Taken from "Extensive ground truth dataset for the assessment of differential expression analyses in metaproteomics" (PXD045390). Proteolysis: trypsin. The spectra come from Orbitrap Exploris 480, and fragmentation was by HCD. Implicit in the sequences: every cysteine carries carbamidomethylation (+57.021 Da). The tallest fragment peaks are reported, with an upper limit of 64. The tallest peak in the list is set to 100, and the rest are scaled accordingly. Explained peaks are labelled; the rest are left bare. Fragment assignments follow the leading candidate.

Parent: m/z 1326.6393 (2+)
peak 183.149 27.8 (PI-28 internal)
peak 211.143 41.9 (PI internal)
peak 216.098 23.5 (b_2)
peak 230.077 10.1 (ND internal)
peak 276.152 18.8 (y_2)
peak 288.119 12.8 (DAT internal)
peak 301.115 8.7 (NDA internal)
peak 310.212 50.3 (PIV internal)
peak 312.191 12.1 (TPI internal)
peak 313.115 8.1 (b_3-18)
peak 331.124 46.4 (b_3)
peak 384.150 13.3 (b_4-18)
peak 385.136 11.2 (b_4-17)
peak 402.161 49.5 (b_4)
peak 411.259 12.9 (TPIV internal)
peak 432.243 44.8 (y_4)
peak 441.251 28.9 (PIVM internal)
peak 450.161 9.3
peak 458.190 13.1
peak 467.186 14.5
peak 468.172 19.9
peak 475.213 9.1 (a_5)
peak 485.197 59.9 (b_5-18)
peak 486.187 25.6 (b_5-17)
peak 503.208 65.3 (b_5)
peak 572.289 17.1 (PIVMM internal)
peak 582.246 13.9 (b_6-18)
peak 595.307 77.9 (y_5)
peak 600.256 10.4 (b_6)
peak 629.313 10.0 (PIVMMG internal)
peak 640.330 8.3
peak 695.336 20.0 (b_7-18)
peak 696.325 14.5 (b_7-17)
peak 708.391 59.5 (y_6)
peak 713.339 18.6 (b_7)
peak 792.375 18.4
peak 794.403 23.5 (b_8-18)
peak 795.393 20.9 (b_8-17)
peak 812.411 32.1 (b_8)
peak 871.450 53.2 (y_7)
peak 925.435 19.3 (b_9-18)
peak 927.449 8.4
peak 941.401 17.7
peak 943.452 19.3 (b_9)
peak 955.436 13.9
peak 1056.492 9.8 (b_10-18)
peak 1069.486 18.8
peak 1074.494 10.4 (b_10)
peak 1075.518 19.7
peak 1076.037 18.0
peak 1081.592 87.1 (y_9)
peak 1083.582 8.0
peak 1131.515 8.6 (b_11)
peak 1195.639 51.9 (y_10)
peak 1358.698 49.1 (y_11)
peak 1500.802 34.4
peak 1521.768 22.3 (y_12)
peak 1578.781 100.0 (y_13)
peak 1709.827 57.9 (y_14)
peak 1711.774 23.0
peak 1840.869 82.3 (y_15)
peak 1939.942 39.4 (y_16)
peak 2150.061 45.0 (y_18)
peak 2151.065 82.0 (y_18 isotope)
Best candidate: TNDATPIVMMGYYNPIYIYGVEK (high)
Chemical formula: C122H182N26O36S2; Monoisotopic mass: 2651.2651 Da; Precursor mass error: -0.4 ppm; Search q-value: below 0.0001; Precursor neutral mass: 2651.264 Da; Residues whose order the peaks leave open: T1-N2, P15-I16, G20-V21, E22-K23